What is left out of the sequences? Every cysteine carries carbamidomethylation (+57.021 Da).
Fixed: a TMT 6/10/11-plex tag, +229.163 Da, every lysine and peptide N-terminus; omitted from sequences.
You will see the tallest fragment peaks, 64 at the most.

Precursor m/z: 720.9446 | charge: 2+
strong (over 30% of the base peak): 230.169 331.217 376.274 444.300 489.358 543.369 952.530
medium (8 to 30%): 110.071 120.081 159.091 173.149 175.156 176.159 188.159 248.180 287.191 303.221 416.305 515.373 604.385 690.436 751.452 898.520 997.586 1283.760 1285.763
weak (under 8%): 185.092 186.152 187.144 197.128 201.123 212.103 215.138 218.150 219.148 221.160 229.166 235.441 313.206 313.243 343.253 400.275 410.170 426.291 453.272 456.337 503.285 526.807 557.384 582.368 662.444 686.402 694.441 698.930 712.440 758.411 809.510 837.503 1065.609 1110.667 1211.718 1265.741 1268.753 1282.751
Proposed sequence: TLVFFDLK (99%)
PTMs: only the fixed ones | Chemical formula: C65[13C]8H115N11[15N]2O16 | Calculated mass: 1439.8794 Da | Intensity explained: 74% | Backbone bonds with an ion: 7 of 7 | Source protein: Protein PML (Pml, Q60953) | Position in protein: 619-626 | Organism: Mus musculus
Matched peaks:
mz,ion
376.274,y1
489.358,y2
604.385,y3
751.452,y4
898.520,y5
997.586,y6
1110.667,y7
331.217,b1
444.300,b2
543.369,b3
690.436,b4
837.503,b5
952.530,b6
1065.609,b7
426.291,b2-H2O
303.221,a1
416.305,a2
515.373,a3
662.444,a4
809.510,a5
410.170,internal FFD
120.081,imm. F
230.169,intact tag

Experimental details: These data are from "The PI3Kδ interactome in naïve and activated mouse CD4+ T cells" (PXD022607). The sample was sourced from Mus musculus. Enzyme: trypsin. These are HCD spectra acquired on Q Exactive Plus.